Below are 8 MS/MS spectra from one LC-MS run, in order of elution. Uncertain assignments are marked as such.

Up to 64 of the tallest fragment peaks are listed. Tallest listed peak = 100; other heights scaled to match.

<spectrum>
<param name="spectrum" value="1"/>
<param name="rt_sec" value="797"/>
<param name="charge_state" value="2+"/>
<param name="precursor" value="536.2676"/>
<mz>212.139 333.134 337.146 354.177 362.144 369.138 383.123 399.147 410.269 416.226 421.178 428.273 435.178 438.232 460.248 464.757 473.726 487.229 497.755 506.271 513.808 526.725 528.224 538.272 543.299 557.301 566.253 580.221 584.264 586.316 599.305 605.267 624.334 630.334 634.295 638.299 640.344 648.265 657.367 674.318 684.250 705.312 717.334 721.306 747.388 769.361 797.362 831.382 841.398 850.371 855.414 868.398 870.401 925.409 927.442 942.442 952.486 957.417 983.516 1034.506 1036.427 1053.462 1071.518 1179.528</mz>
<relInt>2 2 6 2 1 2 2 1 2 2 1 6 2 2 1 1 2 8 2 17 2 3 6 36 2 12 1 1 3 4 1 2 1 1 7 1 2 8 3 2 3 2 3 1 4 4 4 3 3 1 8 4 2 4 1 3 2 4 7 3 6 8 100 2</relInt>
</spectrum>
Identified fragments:
438.232,y4+
487.229,b4+
634.295,b5+
797.362,b6+
868.398,b7+
925.409,b8+
850.371,b7-H2O+
769.361,a6+
1071.518,prec+
Possible sequences: {"NRTDFYAGK": 0.90}
Precursor error: +5.7 ppm; Measured neutral mass: 1070.521 Da

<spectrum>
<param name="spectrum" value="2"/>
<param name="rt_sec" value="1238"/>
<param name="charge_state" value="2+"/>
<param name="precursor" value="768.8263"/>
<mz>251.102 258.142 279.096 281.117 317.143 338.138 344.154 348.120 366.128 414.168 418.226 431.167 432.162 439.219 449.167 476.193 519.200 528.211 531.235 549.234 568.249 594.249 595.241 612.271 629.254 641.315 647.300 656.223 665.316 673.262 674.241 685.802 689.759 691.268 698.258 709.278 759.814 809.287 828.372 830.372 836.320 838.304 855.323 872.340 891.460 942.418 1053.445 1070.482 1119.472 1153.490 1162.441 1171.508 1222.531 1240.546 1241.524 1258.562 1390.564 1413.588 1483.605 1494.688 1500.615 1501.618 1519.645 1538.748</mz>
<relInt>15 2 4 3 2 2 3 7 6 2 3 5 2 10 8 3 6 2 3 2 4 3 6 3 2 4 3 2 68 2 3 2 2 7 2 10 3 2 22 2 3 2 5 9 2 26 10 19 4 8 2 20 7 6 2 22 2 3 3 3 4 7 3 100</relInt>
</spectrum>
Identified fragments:
439.219,y3+
665.316,y5+
828.372,y6+
942.418,y7+
1070.482,y8+
1171.508,y9+
1258.562,y10+
279.096,b2+
366.128,b3+
595.241,b5+
709.278,b6+
872.340,b7+
1390.564,b11+
258.142,y2-H2O+
647.300,y5-H2O+
1053.445,y8-NH3+
1240.546,y10-H2O+
1241.524,y10-NH3+
348.120,b3-H2O+
449.167,b4-H2O+
691.268,b6-H2O+
855.323,b7-NH3+
251.102,a2+
338.138,a3+
759.814,prec-H2O++
317.143,internal STQ
344.154,internal TQN
Possible sequences: {"DYSTQNYPEYEK": 0.99}
Precursor error: -2.3 ppm; Measured neutral mass: 1535.638 Da

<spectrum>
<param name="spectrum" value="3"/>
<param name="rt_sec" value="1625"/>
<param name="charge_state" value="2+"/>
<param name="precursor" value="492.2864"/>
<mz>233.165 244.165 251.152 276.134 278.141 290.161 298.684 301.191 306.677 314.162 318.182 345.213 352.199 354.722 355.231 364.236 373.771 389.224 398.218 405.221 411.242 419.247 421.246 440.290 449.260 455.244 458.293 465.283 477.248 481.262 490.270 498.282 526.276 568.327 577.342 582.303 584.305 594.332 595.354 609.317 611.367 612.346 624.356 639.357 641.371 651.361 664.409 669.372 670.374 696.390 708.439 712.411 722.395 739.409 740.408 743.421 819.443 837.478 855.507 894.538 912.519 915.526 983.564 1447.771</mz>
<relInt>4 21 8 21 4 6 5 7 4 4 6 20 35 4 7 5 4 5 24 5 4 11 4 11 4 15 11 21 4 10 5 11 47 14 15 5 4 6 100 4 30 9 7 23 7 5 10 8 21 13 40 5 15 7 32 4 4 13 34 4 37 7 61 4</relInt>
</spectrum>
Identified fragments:
244.165,y2+
345.213,y3+
458.293,y4+
595.354,y5+
708.439,y6+
354.722,y6++
855.507,y7+
912.519,y8+
276.134,b3+
526.276,b5+
639.357,b6+
740.408,b7+
440.290,y4-H2O+
577.342,y5-H2O+
419.247,y7-H2O++
722.395,b7-H2O+
819.443,b8-H2O+
498.282,a5+
611.367,a6+
712.411,a7+
983.564,prec+
251.152,internal IH
318.182,internal GFI
352.199,internal HLT
364.236,internal IHL
398.218,internal FIH
465.283,internal IHLT
Possible sequences: {"AGFIHLTPK": 0.99}
Precursor error: -1.8 ppm; Measured neutral mass: 982.558 Da

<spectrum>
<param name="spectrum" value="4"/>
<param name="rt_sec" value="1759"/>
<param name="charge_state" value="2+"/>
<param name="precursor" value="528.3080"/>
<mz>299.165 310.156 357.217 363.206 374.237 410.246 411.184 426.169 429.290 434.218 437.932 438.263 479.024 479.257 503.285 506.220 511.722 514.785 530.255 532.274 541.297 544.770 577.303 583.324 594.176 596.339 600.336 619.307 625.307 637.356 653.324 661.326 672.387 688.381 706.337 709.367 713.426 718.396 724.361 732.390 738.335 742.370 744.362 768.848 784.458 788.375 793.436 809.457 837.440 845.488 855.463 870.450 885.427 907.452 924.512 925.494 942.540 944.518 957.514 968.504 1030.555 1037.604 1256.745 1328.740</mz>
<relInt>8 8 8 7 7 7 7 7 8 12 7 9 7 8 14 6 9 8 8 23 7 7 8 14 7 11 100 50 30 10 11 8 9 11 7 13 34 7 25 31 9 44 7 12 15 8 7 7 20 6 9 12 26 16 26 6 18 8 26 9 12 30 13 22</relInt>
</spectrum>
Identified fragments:
374.237,y3+
503.285,y4+
600.336,y5+
713.426,y6+
357.217,y6++
784.458,y7+
942.540,y9+
924.512,y9-H2O+
925.494,y9-NH3+
438.263,b5-H2O+
Possible sequences: {"LGTALPENLK": 0.99}
Precursor error: -0.8 ppm; Measured neutral mass: 1054.601 Da

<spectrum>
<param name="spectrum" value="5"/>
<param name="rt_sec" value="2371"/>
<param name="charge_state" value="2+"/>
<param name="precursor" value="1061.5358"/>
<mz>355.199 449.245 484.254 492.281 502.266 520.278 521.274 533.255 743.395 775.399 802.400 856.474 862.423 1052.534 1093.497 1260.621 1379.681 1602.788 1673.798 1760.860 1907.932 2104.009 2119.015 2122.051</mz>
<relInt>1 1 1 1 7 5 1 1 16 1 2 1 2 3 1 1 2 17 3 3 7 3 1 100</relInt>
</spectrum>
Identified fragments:
533.255,y4+
743.395,y6+
856.474,y7+
1260.621,y11+
1602.788,y15+
1673.798,y16+
1760.860,y17+
1907.932,y18+
449.245,b4+
520.278,b5+
775.399,b8+
862.423,b9+
1379.681,b14+
502.266,b5-H2O+
492.281,a5+
1052.534,prec-H2O++
2122.051,prec+
Possible sequences: {"TLFSAPGTSTSSEIPLEEQK": 0.90}
Precursor error: +4.4 ppm; Measured neutral mass: 2121.057 Da

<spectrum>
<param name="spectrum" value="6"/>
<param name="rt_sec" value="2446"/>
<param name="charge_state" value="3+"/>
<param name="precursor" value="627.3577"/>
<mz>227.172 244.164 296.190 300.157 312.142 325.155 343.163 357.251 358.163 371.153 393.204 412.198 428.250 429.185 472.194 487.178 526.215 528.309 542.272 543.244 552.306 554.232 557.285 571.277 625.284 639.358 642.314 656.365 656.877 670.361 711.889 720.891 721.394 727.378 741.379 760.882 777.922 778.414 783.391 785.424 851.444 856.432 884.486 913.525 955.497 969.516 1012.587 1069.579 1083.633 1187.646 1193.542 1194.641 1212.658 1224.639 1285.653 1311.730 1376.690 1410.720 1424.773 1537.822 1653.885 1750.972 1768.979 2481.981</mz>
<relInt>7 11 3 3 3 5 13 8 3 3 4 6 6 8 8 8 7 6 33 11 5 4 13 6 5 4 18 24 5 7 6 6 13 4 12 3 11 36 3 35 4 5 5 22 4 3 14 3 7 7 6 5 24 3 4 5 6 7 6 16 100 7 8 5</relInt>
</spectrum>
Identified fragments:
244.164,y2+
357.251,y3+
785.424,y7+
913.525,y8+
1012.587,y9+
1083.633,y10+
1212.658,y11+
1311.730,y12+
656.365,y12++
720.891,y13++
777.922,y14++
1653.885,y15+
227.172,b2+
670.361,y6-H2O+
1194.641,y11-H2O+
711.889,y13-H2O++
1537.822,y14-NH3+
552.306,b5-NH3+
851.444,b8-NH3+
300.157,internal VEA
343.163,internal VNE
358.163,internal EVE
428.250,internal EAVK
Possible sequences: {"LIVNEVEAVKPMAELPK": 0.99}
Precursor error: +1.3 ppm; Measured neutral mass: 1879.051 Da

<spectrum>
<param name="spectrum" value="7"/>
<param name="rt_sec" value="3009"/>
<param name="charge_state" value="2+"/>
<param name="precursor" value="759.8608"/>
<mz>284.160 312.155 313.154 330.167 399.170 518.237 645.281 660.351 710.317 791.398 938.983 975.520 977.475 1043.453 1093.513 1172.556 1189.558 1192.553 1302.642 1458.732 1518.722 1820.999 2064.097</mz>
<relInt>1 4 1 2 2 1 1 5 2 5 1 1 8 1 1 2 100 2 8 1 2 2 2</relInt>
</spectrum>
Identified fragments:
660.351,y6+
791.398,y7+
977.475,y8+
1189.558,y10+
1302.642,y11+
330.167,b3+
312.155,b3-H2O+
710.317,b6-H2O+
1518.722,prec+
399.170,internal PDW
Possible sequences: {"ESIPDWMDELGVK": 0.90}
Precursor error: -0.1 ppm; Measured neutral mass: 1517.707 Da

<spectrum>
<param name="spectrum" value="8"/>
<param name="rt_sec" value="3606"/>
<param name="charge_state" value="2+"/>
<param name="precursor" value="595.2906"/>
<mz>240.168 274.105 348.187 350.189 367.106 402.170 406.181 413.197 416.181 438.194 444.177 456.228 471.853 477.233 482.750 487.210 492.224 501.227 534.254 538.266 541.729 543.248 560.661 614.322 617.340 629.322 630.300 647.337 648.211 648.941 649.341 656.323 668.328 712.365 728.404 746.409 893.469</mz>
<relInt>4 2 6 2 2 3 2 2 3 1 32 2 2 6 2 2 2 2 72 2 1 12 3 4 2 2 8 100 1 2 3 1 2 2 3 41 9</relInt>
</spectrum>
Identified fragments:
348.187,y3+
647.337,y6+
543.248,b5+
629.322,y6-H2O+
630.300,y6-NH3+
Possible sequences: {"SPNFPDLANSK": 0.25}
Measured neutral mass: 1188.567 Da

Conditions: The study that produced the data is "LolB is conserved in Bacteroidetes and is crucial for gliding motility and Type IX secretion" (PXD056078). Taxon: Flavobacterium johnsoniae. Digestion protease: trypsin. Instrument for these spectra: timsTOF Pro.